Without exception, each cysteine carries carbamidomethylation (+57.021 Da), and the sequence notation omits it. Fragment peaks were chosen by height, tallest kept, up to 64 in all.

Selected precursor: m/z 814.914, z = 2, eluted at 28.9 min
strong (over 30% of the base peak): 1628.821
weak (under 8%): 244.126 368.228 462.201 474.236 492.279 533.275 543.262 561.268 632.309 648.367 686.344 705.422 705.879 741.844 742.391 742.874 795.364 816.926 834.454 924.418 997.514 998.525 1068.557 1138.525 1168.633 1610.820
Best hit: SMDKVAYETLKTDK [near certain, 99%]
Chemical formula: C70H117N17O25S
Calculated monoisotopic mass: 1627.8127 Da
Matched intensity: 87%
Bond coverage: 8 of 13
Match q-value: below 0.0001
Organism: Flavobacterium johnsoniae
Measured neutral mass: 1627.813 Da
Annotated peaks:
* 244.126 = y2-H2O
* 462.201 = b4
* 474.236 = int MDKV
* 533.275 = a5
* 543.262 = b5-H2O
* 561.268 = b5
* 632.309 = b6
* 648.367 = y11(2+)
* 705.422 = y6
* 705.879 = y12(2+)
* 795.364 = b7
* 834.454 = y7
* 924.418 = b8
* 997.514 = y8
* 998.525 = y8 13C
* 1068.557 = y9
* 1138.525 = b10
* 1628.821 = precursor

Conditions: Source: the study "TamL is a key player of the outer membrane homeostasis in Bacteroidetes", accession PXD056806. Organism(s): Flavobacterium johnsoniae. Sample conditions: medium: CYE medium. Proteins were cut into peptides with trypsin. Instrument used: timsTOF Pro.